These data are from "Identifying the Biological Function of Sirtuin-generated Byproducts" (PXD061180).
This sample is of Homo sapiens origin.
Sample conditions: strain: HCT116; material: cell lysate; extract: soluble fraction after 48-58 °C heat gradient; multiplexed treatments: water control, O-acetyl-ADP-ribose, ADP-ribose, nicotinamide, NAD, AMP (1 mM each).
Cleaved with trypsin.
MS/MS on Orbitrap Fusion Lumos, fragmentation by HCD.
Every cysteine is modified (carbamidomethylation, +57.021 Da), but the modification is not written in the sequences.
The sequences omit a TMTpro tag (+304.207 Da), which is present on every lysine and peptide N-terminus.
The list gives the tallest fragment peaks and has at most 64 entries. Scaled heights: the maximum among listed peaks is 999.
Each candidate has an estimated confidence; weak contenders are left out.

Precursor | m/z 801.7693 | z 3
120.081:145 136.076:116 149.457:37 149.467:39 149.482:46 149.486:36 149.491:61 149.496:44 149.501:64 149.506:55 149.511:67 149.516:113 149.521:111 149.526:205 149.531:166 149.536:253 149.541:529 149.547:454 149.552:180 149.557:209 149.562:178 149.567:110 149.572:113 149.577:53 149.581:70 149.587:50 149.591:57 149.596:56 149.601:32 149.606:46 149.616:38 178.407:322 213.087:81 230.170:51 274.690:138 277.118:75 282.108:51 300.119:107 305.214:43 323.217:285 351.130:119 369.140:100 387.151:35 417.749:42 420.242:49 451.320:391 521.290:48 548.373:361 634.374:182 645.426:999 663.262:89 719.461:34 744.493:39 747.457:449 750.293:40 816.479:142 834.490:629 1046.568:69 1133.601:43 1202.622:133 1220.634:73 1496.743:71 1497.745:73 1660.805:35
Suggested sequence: DTLLSPDSSFEYVPPK (99%)
Chemical formula: C98[13C]14H173N19[15N]4O34
Calculated monoisotopic mass: 2402.2866 Da
Share of listed intensity explained: 54%
Cleavages seen: 13 of 15
Protein match: Chromosome-associated kinesin KIF4A (KIF4A, O95239)
Residues: 1009-1024
Protein's organism: Homo sapiens
Observed mass: 2402.286 Da
Order not fixed by the main ion series: P6-D7, F10-E11
Peak labels:
y3 645.426
b5 834.490
b4 747.457
y1 451.320
y2 548.373
y3 2+ 323.217
b3 634.374
imm F 120.081
b5-H2O 816.479
y2 2+ 274.690
b9-H2O 1202.622
imm Y 136.076
int(SPD) 300.119
int(PDSSFE) 663.262
int(PD) 213.087
int(FE) 277.118
b11 isotope 1497.745
b9 1220.634
b11 1496.743
b7 1046.568
int(SPD-H2O) 282.108
b1 420.242
b2 521.290
whole tag 305.214
b8 1133.601
y4 744.493
int(SPDS) 387.151
a4 719.461